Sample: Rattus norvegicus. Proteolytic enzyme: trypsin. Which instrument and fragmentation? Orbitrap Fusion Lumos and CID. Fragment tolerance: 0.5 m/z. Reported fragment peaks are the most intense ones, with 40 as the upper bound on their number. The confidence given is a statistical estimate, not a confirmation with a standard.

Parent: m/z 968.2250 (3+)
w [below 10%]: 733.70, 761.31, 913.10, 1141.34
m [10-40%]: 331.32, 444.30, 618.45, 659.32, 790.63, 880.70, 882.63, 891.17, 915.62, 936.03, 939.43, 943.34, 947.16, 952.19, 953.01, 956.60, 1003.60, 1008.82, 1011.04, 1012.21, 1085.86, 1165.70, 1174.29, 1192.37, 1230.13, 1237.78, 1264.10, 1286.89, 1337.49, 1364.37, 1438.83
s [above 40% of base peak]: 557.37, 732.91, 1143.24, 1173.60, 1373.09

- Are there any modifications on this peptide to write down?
  Yes. Mods: a TMT 6/10/11-plex tag on the N-terminus, a TMT 6/10/11-plex tag on K14 and a TMT 6/10/11-plex tag on K19.

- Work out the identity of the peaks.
  b(1) (331.32); b(2) (444.30); b(3) (557.37); y(3) (618.45); y(8) 2+ (732.91); y(9) 2+ (790.63); y(5) (880.70); y(11) 2+ (882.63); y(12) 2+ (939.43); b(14) 2+ (1012.21); b(15) 2+ (1085.86); b(16) 2+ (1143.24); y(16) 2+ (1173.60); y(17) 2+ (1230.13); y(6) (1237.78); b(18) 2+ (1264.10); y(18) 2+ (1286.89); b(11) (1438.83)

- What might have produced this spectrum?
  (tmt)-TILPNEELIADVQK(tmt)FDIEK(tmt)
Confidence: 99%